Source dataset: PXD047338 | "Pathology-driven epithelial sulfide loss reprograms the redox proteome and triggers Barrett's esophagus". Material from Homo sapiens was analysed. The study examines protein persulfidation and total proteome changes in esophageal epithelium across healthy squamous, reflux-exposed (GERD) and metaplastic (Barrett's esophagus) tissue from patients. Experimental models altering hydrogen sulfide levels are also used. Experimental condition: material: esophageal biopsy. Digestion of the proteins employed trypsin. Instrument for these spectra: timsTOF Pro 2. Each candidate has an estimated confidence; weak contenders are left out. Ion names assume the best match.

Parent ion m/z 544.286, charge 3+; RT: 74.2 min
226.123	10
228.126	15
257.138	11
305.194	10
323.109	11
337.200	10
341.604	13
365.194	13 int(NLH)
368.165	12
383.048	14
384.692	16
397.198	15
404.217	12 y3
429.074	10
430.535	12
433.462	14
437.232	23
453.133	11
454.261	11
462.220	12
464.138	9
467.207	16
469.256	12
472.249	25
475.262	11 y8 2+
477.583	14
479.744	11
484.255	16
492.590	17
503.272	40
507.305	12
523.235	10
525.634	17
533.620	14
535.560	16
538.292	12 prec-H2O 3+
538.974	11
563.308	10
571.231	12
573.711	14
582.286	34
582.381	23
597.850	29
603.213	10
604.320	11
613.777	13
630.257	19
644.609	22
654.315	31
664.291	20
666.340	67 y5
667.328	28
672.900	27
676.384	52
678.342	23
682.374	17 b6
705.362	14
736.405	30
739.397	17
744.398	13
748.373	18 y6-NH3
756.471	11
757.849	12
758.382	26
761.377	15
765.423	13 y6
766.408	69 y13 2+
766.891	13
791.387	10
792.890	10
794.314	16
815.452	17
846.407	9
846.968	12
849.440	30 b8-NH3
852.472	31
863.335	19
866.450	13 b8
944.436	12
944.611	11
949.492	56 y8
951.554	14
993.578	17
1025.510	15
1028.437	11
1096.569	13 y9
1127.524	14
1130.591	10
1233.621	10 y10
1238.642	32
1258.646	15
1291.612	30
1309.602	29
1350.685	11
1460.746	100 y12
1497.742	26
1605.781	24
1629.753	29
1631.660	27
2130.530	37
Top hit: VANLHFPSVYVEQK
Chance of being right: 99%
Runners-up: none in contention
Mods: none | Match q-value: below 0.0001 | Precursor neutral mass: 1629.836 Da | Residues the ladder does not order: N3-L4, P7-S8, Y10-V11, E12-K14